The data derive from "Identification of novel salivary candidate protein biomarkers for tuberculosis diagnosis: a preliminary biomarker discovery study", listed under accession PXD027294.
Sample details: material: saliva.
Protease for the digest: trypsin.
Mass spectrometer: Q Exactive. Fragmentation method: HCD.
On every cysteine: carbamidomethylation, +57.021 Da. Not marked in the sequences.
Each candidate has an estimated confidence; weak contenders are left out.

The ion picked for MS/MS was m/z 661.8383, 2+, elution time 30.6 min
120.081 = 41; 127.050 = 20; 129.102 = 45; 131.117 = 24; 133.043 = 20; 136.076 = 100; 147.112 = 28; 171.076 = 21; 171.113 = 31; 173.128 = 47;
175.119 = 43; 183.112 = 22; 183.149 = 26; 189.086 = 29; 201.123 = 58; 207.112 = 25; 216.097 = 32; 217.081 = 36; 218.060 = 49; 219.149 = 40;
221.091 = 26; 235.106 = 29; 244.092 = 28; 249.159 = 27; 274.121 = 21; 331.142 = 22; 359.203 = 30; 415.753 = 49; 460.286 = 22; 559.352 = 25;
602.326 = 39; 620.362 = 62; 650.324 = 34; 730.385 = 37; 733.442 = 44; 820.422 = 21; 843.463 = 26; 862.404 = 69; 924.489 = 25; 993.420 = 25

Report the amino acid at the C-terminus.
Arginine (R)

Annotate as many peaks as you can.
| m/z | ion |
|---|---|
| 175.119 | y1 +R |
| 359.203 | y3 +PS |
| 602.326 | y6 +SGV |
| 730.385 | y7 +Q |
| 843.463 | y8 +L |
| 235.106 | b2 +YA |
| 207.112 | a2 |
| 136.076 | Y immonium |

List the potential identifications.
YAASSLQSGVPSR (prob. 99%)

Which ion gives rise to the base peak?
The signal at m/z 136.076 is annotated Y immonium: the immonium ion of tyrosine.